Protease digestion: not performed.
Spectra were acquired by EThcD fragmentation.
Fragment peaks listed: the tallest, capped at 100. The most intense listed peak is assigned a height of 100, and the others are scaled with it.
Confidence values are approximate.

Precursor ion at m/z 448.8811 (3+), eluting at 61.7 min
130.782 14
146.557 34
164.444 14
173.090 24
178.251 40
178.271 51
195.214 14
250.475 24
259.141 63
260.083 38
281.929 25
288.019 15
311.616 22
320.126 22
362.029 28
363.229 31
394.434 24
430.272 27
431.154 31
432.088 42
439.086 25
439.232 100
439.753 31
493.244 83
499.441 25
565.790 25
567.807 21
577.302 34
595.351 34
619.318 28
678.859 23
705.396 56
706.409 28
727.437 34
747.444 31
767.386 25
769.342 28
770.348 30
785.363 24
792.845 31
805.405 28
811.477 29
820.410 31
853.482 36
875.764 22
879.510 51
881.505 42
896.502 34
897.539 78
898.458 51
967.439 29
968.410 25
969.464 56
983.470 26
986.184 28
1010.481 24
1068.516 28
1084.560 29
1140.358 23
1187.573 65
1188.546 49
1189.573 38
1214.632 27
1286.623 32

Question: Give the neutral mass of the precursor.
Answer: M = (m/z − 1.00728) × 3 = 1343.621 Da.

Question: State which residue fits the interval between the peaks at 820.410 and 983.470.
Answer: A residue mass of 163.063, that of tyrosine (Y), matches the observed gap of 163.060.

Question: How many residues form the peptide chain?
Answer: A total of 11 residues.

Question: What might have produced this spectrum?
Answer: EMVSLKDYCTR
Estimated probability: 99%
Next best: none

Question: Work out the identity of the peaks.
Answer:
259.141  y2-NH3
320.126  y5-H2O 2+
493.244  y8 2+
577.302  c5
705.396  c6
769.342  z6
770.348  z6+H
785.363  y6
820.410  c7
898.458  y7
969.464  z8
983.470  c8
1068.516  z9
1084.560  y9

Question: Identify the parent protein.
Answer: Heat shock protein HSP 90-alpha (HSP90AA1, P07900), residues 473 to 483.